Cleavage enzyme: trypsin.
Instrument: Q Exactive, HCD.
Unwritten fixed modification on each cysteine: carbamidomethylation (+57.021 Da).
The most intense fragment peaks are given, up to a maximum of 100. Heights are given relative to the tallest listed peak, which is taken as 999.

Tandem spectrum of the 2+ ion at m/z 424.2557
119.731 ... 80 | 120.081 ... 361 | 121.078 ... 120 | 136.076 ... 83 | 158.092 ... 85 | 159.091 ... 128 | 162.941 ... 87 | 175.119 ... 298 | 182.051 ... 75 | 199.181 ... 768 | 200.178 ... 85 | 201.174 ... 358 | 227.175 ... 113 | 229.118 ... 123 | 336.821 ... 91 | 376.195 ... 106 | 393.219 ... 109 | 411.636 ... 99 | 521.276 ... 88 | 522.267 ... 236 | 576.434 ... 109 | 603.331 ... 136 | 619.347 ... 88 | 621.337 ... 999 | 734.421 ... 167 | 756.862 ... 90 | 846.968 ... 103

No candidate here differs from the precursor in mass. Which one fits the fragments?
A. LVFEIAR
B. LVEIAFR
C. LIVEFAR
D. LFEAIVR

The answer is LIVEFAR, option C. Matching the b and y ions to the spectrum gives 2 for A, 3 for B, 6 for C and 2 for D.

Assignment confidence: 98%
Identified fragments: 120.081 [Imm-F], 158.092 [y1-NH3], 175.119 [y1], 199.181 [a2], 227.175 [b2], 229.118 [internal VE], 376.195 [y3-NH3], 393.219 [y3], 522.267 [y4], 603.331 [y5-H2O], 621.337 [y5], 734.421 [y6]